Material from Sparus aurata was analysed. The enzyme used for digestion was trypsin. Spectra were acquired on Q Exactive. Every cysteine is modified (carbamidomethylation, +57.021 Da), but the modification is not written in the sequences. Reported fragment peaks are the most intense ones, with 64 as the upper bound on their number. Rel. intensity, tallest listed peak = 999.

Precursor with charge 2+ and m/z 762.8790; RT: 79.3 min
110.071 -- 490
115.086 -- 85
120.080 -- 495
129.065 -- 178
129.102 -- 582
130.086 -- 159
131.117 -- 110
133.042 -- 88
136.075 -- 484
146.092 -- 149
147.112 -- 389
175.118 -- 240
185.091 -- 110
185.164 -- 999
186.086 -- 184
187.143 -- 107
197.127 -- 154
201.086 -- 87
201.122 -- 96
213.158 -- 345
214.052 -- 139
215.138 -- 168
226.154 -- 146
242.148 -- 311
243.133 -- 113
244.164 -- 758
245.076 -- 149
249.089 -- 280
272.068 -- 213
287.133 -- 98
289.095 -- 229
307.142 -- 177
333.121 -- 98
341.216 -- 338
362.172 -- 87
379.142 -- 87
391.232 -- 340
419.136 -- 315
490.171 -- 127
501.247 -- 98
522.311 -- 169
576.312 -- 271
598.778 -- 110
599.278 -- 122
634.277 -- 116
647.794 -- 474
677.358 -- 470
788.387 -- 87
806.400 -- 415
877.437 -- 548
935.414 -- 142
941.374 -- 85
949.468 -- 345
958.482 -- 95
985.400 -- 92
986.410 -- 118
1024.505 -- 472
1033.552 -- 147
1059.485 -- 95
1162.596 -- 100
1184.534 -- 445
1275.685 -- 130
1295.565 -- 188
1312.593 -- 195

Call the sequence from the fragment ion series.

Charge 2+ and m/z 762.8790 put the neutral mass of the precursor at 1523.743 Da.

y-ion ladder, read starting at the C-terminus, from H2O plus a proton (19.018):
y1 147.112: +128.094 = K
y2 244.164: +97.052 = P
y3 391.232: +147.068 = F
y5 576.312: +185.080 = a mass that would fit A + N, or G + Q
y6 677.358: +101.046 = T
y7 806.400: +129.042 = E
y8 877.437: +71.037 = A
y9 1024.505: +147.068 = F
y10 1184.534: +160.029 = C(+57.02)
y11 1312.593: +128.059 = Q
Gap between the last y ion and the whole peptide (MH+): 212.16 = a mass that would fit L/I + V

b ladder as read from the N-terminus, with a proton (1.007) as the base:
b2 213.158: +212.151 = a mass that would fit L/I + V
b3 341.216: +128.058 = Q
b4 501.247: +160.031 = C(+57.02)

From these steps alone: [212.151]QCFAET[185.080]FPK.

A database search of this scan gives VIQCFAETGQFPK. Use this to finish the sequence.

VI weighs 212.152, for the gap of 212.151.
GQ weighs 185.080, for the gap of 185.080.
Whole peptide: calculated 1523.744 Da, measured 1523.743.

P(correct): 0.99
Interpreted peaks: immonium F (120.080); y1-H2O (129.102); y1-NH3 (130.086); immonium C(cam) (133.042); y1 (147.112); a2 (185.164); GQ internal (186.086); AE internal (201.086); b2 (213.158); y2-H2O (226.154); IQ internal (242.148); y2 (244.164); TGQ internal (287.133); QC internal (289.095); b3 (341.216); CFA internal (379.142); y3 (391.232); b4 (501.247); y5 (576.312); y11-H2O²⁺ (647.794); y6 (677.358); y7-H2O (788.387); y7 (806.400); y8 (877.437); y9 (1024.505); y10 (1184.534); y11-NH3 (1295.565); y11 (1312.593)